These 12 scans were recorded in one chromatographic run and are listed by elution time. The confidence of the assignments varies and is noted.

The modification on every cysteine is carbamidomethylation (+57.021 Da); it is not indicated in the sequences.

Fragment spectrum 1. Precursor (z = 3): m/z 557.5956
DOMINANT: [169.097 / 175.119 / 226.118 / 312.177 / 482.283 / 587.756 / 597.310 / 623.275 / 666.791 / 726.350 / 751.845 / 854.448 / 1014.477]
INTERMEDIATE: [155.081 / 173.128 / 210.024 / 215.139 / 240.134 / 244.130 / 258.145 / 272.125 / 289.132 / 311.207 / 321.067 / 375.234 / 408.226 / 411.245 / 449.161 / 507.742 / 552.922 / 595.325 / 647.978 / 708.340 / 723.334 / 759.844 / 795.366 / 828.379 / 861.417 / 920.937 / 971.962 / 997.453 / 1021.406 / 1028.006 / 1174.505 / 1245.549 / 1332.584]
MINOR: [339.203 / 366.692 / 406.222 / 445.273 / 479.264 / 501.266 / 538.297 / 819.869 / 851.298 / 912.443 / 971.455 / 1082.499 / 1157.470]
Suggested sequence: (+26.02)-AAGLSACCKEDAVHR
Estimated confidence: 0.85
Could also be: none close
Intensity explained: 76%; Bonds covered: 13 of 14; Measured neutral mass: 1669.765 Da; Order not fixed by the main ion series: A1-A2
Peak assignments: b2 at 169.097; y1 at 175.119; b3 at 226.118; internal-KE-H2O at 240.134; internal-KE at 258.145; internal-CK at 289.132; a4 at 311.207; y2 at 312.177; internal-CC at 321.067; b4 at 339.203; b5-H2O at 408.226; y3 at 411.245; internal-CCK at 449.161; b6-H2O at 479.264; y4 at 482.283; y8 2+ at 507.742; y9 2+ at 587.756; y5 at 597.310; y10 2+ at 623.275; y11 2+ at 666.791; y6-H2O at 708.340; y12 2+ at 723.334; y6 at 726.350; y13 2+ at 751.845; y7 at 854.448; y8-NH3 at 997.453; y8 at 1014.477; y9-NH3 at 1157.470; y9 at 1174.505; y10 at 1245.549; y11 at 1332.584

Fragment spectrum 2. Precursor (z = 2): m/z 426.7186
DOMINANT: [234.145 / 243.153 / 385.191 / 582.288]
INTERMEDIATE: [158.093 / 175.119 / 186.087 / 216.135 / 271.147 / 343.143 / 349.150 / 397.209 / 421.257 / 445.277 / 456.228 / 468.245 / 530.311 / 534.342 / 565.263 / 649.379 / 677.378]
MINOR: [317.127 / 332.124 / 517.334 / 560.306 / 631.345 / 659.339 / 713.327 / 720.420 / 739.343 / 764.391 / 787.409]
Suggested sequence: (+26.02)-LMNAYSK
Estimated confidence: 0.90
Could also be: none close
Intensity explained: 74%; Bonds covered: 5 of 6; Measured neutral mass: 851.423 Da; Order not fixed by the main ion series: S6-K7
Peak assignments: internal-NA-CO at 158.093; internal-NA at 186.087; y2-H2O at 216.135; y2 at 234.145; a2 at 243.153; b2 at 271.147; internal-MNA at 317.127; internal-NAY at 349.150; b3 at 385.191; y3 at 397.209; b4 at 456.228; y4 at 468.245; y5-NH3 at 565.263; y5 at 582.288; y6 at 713.327

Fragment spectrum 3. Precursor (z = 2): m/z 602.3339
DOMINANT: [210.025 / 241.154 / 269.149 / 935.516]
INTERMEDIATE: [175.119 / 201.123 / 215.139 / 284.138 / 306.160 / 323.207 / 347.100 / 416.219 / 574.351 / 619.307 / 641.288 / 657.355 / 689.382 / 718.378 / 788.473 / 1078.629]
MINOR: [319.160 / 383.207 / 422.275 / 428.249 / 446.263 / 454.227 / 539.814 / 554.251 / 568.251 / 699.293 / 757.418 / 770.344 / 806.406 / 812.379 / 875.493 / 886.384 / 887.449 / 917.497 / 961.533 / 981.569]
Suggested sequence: (+26.02)-EIFVDKEVAK
Estimated confidence: 0.85
Could also be: none close
Intensity explained: 46%; Bonds covered: 6 of 9; Measured neutral mass: 1202.653 Da; Order not fixed by the main ion series: E1-I2, V8-K10
Peak assignments: y2-NH3 at 201.123; a2 at 241.154; b2 at 269.149; b3 at 416.219; y4-H2O at 428.249; y4 at 446.263; y5 at 574.351; y6 at 689.382; b7 at 887.449; y8-H2O at 917.497; y8 at 935.516

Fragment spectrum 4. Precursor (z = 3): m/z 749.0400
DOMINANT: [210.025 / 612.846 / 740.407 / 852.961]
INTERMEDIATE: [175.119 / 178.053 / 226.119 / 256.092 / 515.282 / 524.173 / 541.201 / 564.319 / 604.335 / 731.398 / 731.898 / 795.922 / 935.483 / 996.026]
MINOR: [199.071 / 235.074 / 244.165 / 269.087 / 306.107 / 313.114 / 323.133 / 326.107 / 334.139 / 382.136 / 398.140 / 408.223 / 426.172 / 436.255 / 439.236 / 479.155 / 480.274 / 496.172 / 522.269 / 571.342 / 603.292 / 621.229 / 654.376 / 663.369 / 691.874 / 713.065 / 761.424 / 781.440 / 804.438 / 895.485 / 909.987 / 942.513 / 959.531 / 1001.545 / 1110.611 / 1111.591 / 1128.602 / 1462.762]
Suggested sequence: TN(-17.03)GGNNPQPGTPPAPSSPFLRR
Estimated confidence: 0.70
Could also be: none close
Measured neutral mass: 2244.098 Da
Peak assignments: y1 at 175.119; b2 at 199.071; internal-PQ at 226.119; b3 at 256.092; b4 at 313.114; internal-N(-17.03)GGN at 326.107; y8 2+ at 480.274; b6-NH3 at 524.173; b6 at 541.201; y10 2+ at 564.319; y11-NH3 2+ at 604.335; y11 2+ at 612.846; b7-NH3 at 621.229; y12 2+ at 663.369; y13 2+ at 691.874; y14-H2O 2+ at 731.398; y14-NH3 2+ at 731.898; y14 2+ at 740.407; y15-NH3 2+ at 795.922; y15 2+ at 804.438; y16 2+ at 852.961; y17 2+ at 909.987; y8-NH3 at 942.513; y10-NH3 at 1110.611

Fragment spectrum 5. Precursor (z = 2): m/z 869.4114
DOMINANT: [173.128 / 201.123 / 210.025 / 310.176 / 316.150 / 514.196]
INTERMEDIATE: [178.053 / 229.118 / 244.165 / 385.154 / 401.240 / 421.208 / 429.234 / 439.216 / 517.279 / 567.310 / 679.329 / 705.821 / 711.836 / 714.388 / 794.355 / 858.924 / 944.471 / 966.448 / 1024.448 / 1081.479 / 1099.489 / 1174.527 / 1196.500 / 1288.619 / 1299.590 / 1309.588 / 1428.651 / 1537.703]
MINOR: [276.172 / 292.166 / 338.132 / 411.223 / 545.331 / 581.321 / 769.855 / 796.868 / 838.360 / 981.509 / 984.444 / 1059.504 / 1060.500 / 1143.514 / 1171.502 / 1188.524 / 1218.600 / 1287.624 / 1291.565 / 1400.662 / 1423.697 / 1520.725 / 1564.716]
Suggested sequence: SIDLLDDTEFKEYK plus a sodium ion in place of a proton (+21.982 Da), site not determined
Estimated confidence: 0.90
Could also be: none close
Measured neutral mass: 1736.808 Da
Peak assignments: a2 at 173.128; b2 at 201.123; internal-ID at 229.118; internal-FK at 276.172; y2-H2O at 292.166; y2 at 310.176; b3 at 316.150; a4 at 401.240; b4-H2O at 411.223; y3-H2O at 421.208; b4 at 429.234; y3 at 439.216; y4 at 567.310; b6 at 679.329; b12-H2O 2+ at 705.821; y11 2+ at 711.836; y5 at 714.388; b7 at 794.355; y7 at 944.471; b9 at 1024.448; y8 at 1059.504; y8 isotope at 1060.500; a10 at 1143.514; b10 at 1171.502; y9 at 1196.500; y10-H2O at 1291.565; b11 at 1299.590; y10 at 1309.588; a12 at 1400.662; b12 at 1428.651; y12 at 1537.703

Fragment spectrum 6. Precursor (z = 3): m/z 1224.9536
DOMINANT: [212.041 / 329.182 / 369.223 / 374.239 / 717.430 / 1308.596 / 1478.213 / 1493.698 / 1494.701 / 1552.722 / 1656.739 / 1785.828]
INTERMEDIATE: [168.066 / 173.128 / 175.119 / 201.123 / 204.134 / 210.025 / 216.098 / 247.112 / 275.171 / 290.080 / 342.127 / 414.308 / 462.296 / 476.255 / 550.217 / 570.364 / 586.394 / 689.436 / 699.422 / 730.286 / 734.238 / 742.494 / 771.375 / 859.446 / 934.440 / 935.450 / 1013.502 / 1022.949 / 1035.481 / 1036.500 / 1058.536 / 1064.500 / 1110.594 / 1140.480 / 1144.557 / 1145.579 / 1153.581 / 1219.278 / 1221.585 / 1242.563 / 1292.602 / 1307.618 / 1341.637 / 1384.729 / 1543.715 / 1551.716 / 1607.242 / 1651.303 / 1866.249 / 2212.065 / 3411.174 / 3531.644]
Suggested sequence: KITVQFPEDSVSDVTQNHFDKYFSGSELVVAGK with an M+1 precursor
Estimated confidence: 0.90
Could also be: none close
Intensity explained: 33%; Bonds covered: 10 of 32; Measured neutral mass: 3671.839 Da (M+1 peak); Order not fixed by the main ion series: K1-Q5, P7-D9, V11-H18, F19-D20, K21-E27, L28-V29, G32-K33
Peak assignments: y2 at 204.134; y3 at 275.171; internal-TVQ at 329.182; internal-PED at 342.127; y4 at 374.239; b5 at 570.364; y6 at 586.394; a6 at 689.436; b6-H2O at 699.422; b6 at 717.430; b18 2+ at 1013.502; b9 at 1058.536; b20 2+ at 1144.557; b10 at 1145.579; y24 2+ at 1307.618; y13 at 1384.729; y27 2+ at 1478.213; b27 2+ at 1543.715; y28 2+ at 1551.716; y29-NH3 2+ at 1607.242

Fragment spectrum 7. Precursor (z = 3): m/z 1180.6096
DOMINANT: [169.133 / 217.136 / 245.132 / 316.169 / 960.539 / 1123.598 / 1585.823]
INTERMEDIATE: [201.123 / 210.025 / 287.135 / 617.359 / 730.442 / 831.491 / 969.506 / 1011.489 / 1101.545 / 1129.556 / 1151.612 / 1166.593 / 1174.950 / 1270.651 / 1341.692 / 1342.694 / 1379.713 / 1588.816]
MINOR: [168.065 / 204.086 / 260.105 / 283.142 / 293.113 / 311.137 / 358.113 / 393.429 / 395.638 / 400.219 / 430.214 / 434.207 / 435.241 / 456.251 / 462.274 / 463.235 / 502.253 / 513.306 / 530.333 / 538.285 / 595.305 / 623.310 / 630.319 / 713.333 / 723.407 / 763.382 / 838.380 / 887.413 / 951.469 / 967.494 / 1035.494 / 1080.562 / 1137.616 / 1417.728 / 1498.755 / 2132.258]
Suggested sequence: MAGLGLYGHYVRPHVGTYLDEAITSIKGYLDK with an M+2 precursor
Estimated confidence: 0.60
Could also be: none close
Measured neutral mass: 3538.807 Da (M+2 peak)
Peak assignments: b3 at 260.105; b5 at 430.214; y4 at 538.285; y5 at 595.305; y6 at 723.407; b8 at 763.382; b25-H2O 2+ at 1342.694; y24-NH3 2+ at 1379.713

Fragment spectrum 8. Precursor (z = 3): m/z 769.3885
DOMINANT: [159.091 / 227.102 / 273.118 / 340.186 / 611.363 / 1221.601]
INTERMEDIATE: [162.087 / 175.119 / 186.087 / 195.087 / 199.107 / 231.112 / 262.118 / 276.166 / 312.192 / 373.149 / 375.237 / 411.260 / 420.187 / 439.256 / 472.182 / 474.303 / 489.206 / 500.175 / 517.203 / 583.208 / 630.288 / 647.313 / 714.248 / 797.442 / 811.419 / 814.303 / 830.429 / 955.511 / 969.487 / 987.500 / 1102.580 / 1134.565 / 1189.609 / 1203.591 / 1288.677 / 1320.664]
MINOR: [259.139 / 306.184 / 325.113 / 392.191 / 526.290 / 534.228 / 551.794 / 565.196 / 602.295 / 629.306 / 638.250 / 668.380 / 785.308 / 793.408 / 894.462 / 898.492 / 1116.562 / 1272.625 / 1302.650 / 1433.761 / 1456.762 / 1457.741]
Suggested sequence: unassigned
Measured neutral mass: 2305.144 Da

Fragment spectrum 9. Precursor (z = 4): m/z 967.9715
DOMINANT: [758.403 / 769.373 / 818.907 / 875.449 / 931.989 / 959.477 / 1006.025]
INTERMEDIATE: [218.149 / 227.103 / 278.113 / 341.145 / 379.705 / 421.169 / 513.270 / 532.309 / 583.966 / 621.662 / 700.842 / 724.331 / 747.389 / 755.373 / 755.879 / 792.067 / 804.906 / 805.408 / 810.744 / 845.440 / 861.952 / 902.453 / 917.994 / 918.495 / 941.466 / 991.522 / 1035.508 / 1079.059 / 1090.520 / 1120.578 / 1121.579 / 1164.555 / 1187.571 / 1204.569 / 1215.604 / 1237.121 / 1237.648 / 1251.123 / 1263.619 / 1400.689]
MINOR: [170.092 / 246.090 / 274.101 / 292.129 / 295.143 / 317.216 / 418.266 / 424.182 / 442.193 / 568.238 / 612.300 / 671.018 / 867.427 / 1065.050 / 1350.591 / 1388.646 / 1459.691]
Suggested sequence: LRNEMLFMEVHHVLIFFTDGAYNMGGSPENTVAK with an M+1 precursor
Estimated confidence: 0.98
Could also be: none close
Intensity explained: 74%; Bonds covered: 21 of 33; Measured neutral mass: 3867.857 Da (M+1 peak); Order not fixed by the main ion series: L1-M8, T18-G20, P28-E29, A33-K34
Peak assignments: y2 at 218.149; internal-PE at 227.103; internal-NM at 246.090; internal-TDG at 274.101; internal-YN at 278.113; internal-GAY at 292.129; internal-FF at 295.143; y3 at 317.216; internal-PEN at 341.145; y7 2+ at 379.705; y4 at 418.266; internal-FTDG at 421.169; internal-PENT at 442.193; y5 at 532.309; b14 3+ at 583.966; internal-PENTVA at 612.300; b15 3+ at 621.662; b11 2+ at 700.842; y7 at 758.403; b12 2+ at 769.373; b20 3+ at 810.744; b13 2+ at 818.907; y8 at 845.440; b14 2+ at 875.449; y9 at 902.453; b15 2+ at 931.989; y10-H2O at 941.466; y10 at 959.477; b8 at 1035.508; b17 2+ at 1079.059; y11 at 1090.520; b18-H2O 2+ at 1120.578; b9 at 1164.555; y12 at 1204.569; b20 2+ at 1215.604; b21 2+ at 1251.123; b10 at 1263.619; y13-NH3 at 1350.591; b11 at 1400.689

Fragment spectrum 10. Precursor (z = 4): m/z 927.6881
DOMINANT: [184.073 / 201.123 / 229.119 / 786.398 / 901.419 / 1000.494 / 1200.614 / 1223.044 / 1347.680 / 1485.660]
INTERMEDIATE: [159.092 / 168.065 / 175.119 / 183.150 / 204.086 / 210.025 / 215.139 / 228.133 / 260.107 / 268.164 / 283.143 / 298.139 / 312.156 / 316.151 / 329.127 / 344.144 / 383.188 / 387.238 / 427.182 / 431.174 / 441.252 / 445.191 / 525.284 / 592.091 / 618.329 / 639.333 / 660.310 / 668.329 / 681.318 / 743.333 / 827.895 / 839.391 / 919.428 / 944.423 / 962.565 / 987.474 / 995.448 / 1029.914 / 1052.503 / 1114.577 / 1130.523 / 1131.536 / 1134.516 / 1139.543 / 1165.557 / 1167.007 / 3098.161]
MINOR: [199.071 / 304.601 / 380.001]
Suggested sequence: MKQTVEAMQTILDDLTM(+15.99)DDYFSIVDFNHNVR with an M+2 precursor
Estimated confidence: 0.90
Could also be: none close
Intensity explained: 55%; Bonds covered: 11 of 30; Measured neutral mass: 3706.723 Da (M+2 peak); Order not fixed by the main ion series: M1-M8, Q9-I11, L12-T16, M17-Y20, S22-I23, H28-V30
Peak assignments: y1 at 175.119; internal-TV at 201.123; internal-TI at 215.139; internal-VE at 229.119; internal-MQ at 260.107; internal-LDD at 344.144; internal-DDLT at 445.191; y4 at 525.284; y5 at 639.333; y6 at 786.398; y7 at 901.419; b8 at 919.428; y15 2+ at 944.423; y8 at 1000.494; b10-H2O at 1130.523; b10-NH3 at 1131.536; y10 at 1200.614; y20 2+ at 1223.044; y11 at 1347.680

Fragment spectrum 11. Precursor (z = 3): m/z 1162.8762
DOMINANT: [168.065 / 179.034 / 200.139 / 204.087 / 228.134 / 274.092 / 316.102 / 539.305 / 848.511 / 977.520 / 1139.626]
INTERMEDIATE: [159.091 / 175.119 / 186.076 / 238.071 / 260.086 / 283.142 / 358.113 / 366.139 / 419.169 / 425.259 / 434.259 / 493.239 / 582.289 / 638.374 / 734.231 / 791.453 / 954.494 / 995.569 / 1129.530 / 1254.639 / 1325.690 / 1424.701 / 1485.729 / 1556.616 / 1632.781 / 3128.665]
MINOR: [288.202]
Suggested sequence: NLGGASVWTLDMDDFTGAFCADGSFPLVNHLR with an M+3 precursor
Estimated confidence: 0.90
Could also be: none close
Intensity explained: 50%; Bonds covered: 13 of 31; Measured neutral mass: 3485.607 Da (M+3 peak); Order not fixed by the main ion series: N1-L2, G3-A18, G23-S24, P26-L27
Peak assignments: imm W at 159.091; y1 at 175.119; a2 at 200.139; b2 at 228.134; internal-DGS at 260.086; y2 at 288.202; y3 at 425.259; y4 at 539.305; b7-NH3 at 582.289; y5 at 638.374; y7 at 848.511; y8 at 995.569; y10 at 1139.626; y11 at 1254.639; y12 at 1325.690; y13 at 1485.729; y14 at 1632.781

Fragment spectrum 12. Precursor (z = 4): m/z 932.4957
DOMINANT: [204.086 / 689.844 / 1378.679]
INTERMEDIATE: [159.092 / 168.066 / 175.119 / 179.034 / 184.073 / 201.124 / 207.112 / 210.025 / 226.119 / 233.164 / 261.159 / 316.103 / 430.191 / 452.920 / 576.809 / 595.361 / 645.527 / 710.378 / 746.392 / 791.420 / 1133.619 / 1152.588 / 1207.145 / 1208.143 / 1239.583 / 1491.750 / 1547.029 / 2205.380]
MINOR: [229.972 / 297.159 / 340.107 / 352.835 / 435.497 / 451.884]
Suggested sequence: LFAGLPHMWLLNLGWNSLAVLPETGFHDLHGLR with an M+2 precursor
Estimated confidence: 0.50
Could also be: none close
Measured neutral mass: 3725.954 Da (M+2 peak)
Peak assignments: imm W at 159.092; y1 at 175.119; internal-SL at 201.124; a2 at 233.164; b2 at 261.159; y10 2+ at 576.809; y5 at 595.361; y12 2+ at 689.844; y13 2+ at 746.392; y10 at 1152.588; y12 at 1378.679; y13 at 1491.750

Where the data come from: The sample was sourced from Salmo salar. The peptides come from proteins digested with trypsin. Analysis was carried out on Q Exactive.